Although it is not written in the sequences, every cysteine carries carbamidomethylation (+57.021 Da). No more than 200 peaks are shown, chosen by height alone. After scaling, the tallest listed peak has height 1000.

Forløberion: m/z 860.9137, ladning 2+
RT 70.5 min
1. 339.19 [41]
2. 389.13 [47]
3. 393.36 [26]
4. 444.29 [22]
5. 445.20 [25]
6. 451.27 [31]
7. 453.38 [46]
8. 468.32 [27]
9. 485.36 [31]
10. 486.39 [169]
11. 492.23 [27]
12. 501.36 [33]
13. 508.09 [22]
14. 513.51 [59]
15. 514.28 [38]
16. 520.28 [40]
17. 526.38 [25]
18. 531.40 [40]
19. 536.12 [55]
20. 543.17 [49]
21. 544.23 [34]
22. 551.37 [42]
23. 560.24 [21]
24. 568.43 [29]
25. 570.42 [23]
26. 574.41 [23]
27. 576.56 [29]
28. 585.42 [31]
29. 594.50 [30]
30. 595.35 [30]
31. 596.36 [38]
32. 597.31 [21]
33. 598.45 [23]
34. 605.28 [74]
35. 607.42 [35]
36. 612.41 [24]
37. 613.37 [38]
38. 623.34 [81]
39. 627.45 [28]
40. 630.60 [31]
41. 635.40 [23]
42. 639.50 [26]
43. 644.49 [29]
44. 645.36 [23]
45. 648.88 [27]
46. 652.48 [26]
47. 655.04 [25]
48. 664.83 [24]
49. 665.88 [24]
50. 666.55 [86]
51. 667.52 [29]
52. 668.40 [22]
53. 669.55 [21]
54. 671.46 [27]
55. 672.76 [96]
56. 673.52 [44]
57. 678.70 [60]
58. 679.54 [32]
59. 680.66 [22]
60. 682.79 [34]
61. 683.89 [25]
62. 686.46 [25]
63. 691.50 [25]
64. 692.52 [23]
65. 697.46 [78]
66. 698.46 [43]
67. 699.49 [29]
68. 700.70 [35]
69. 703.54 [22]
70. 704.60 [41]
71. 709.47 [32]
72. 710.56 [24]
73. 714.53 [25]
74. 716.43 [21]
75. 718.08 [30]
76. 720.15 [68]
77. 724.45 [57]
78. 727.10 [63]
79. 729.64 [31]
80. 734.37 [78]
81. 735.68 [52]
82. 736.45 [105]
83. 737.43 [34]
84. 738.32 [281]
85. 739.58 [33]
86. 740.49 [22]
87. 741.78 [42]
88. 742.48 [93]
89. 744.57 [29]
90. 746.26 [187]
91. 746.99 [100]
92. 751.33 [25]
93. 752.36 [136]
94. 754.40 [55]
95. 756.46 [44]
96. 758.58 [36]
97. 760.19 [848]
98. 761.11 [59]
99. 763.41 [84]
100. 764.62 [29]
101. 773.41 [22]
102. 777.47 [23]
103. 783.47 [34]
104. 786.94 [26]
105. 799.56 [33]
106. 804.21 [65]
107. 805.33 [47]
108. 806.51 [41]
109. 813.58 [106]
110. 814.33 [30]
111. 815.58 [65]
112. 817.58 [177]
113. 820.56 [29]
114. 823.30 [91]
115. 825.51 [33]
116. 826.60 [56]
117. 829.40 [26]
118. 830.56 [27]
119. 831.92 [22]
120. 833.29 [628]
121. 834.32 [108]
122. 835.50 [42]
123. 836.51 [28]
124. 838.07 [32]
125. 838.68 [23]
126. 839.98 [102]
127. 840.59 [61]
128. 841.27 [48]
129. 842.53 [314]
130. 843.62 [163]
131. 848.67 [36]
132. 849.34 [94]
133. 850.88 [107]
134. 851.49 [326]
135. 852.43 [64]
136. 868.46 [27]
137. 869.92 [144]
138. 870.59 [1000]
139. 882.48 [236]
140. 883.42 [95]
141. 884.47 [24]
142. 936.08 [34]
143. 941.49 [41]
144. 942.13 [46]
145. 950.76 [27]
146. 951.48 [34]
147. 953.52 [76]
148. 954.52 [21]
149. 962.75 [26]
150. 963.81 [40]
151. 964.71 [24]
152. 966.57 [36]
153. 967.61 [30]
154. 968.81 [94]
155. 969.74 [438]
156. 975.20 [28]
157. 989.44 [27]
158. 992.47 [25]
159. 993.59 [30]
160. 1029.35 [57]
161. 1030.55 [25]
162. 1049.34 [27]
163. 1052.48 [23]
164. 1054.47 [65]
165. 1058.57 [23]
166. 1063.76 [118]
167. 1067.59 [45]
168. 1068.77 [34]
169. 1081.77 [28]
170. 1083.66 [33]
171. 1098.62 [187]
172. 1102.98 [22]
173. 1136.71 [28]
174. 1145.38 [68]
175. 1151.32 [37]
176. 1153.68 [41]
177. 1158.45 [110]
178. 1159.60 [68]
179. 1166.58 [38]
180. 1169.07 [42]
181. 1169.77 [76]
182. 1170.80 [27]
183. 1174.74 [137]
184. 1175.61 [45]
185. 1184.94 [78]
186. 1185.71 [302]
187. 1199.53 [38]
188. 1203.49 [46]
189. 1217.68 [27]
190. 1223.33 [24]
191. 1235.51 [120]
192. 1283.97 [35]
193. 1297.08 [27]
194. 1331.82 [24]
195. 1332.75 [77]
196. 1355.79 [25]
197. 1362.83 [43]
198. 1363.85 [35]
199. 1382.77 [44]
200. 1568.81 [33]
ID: IDCFSEVPTSVFGEK[Label:13C(6)]
Assignment confidence: high, 99%
Modified residues: a heavy SILAC label on K15 | Chemical formula: C70[13C]6H115N17O26S | Calculated mass: 1719.8121 Da | Mass error: +0.4 ppm | Intensity explained: 25% | Bond coverage: 10 of 14 | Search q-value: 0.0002 | Protein match: Nucleolar protein 56 (Nop56, Q9D6Z1) | Residues: 382-396 | Species: Mus musculus | Measured neutral mass: 1719.813 Da | Order not fixed by the main ion series: I1-D2, P8-S10, G13-E14
Matched peaks:
  339.19 y3
  486.39 y4
  585.42 y5
  870.59 y8
  969.74 y9
  1098.62 y10
  1185.71 y11
  1332.75 y12
  746.99 y13^2
  623.34 b5
  752.36 b6
  851.49 b7
  1235.51 b11
  1382.77 b12
  1568.81 b14
  568.43 y5-17
  605.28 b5-18
  734.37 b6-18
  1217.68 b11-18
  852.43 b7 13C

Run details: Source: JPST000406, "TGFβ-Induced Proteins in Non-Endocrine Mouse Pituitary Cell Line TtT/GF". The biological source of the sample is Mus musculus. Conditions of this sample: strain: TtT/GF; material: cultured cells; silac mix: vehicle (light) and SB431542 TGFβ receptor I inhibitor (heavy); fraction: fraction 3. Enzyme: trypsin. Spectra from LTQ Orbitrap. Fragments were measured at unit resolution, so match them within 0.5 m/z.